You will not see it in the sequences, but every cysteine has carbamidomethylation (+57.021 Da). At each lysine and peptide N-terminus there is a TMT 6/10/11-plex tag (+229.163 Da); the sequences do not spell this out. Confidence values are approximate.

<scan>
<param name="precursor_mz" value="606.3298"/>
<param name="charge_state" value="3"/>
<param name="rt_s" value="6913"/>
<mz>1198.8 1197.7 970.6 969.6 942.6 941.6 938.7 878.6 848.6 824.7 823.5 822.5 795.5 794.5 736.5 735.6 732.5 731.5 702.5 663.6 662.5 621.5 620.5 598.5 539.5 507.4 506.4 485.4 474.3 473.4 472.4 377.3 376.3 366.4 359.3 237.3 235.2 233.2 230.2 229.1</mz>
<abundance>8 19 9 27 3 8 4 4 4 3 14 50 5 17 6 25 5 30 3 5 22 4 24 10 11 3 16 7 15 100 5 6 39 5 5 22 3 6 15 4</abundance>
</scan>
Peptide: EFVGCFIDFPK (0.99)
Modifications: only the fixed ones
Formula: C81[13C]8H131N15[15N]2O21S
Matched intensity: 80%
Backbone bonds with an ion: 9 of 10
From protein: Enoyl-CoA delta isomerase 2 (ECI2, O75521)
Species: Homo sapiens
Precursor neutral mass: 1815.968 Da
Annotation: y1 at 376.3; y2 at 473.4; y2^2 at 237.3; y3 at 620.5; y4 at 735.6; y5 at 848.6; b1 at 359.3; b2 at 506.4; b4 at 662.5; b5 at 822.5; b6 at 969.6; b6^2 at 485.4; b8 at 1197.7; a5 at 794.5; a6 at 941.6; y1 13C at 377.3; y2 13C at 474.3; b2 13C at 507.4; y3 13C at 621.5; b4 13C at 663.6; y4 13C at 736.5; b5 13C at 823.5; b6 13C at 970.6; b8 13C at 1198.8

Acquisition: Source organism: Homo sapiens. Cleaved with trypsin. Setup: Orbitrap Fusion, HCD. MS2 resolution: low (0.5 m/z tolerance).